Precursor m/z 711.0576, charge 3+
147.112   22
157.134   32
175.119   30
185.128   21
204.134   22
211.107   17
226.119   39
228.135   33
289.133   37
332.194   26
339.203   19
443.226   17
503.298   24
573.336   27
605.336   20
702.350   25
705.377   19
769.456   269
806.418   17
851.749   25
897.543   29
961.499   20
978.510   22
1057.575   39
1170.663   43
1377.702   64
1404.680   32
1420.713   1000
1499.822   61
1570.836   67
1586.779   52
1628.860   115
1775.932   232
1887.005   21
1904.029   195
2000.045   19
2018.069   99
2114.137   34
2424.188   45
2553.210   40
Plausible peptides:
1. LNKFESLELC(cam)KPVLQQGK 99%
Formula: C95H159N25O28S; Theoretical neutral mass: 2130.1507 Da; Precursor mass error: +0.1 ppm; Cleavages seen: 13 of 17; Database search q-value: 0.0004; Protein: Clathrin heavy chain (NEMVEDRAFT_v1g163153, A7RVC0); Protein's organism: Nematostella vectensis; Observed mass: 2130.151 Da; Stretches of unproven order: S6-E8, P12-V13, L14-Q15
Fragment annotation: 147.112 = y1 +K, 204.134 = y2 +G, 332.194 = y3 +Q, 573.336 = y5 +LQ, 769.456 = y7 +PV, 897.543 = y8 +K, 1057.575 = y9 +C(cam), 1170.663 = y10 +L, 1499.822 = y13 +SLE, 1628.860 = y14 +E, 1775.932 = y15 +F, 1904.029 = y16 +K, 2018.069 = y17 +N, 228.135 = b2 +LN, 503.298 = b4 +KF, 961.499 = b8, 443.226 = y4-NH3, 806.418 = y14-NH3²⁺, 1887.005 = y16-NH3, 2000.045 = y17-H2O, 211.107 = b2-NH3, 339.203 = b3-NH3, 702.350 = b6-NH3, 705.377 = p-NH3³⁺, 289.133 = int C(cam)K

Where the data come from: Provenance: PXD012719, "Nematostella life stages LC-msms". Origin (species): Nematostella vectensis. Protein digestion was performed with trypsin. For these measurements the instrument was Q Exactive. These are deconvoluted peaks, so an ion of higher charge, the precursor included, can appear at its 1+ m/z.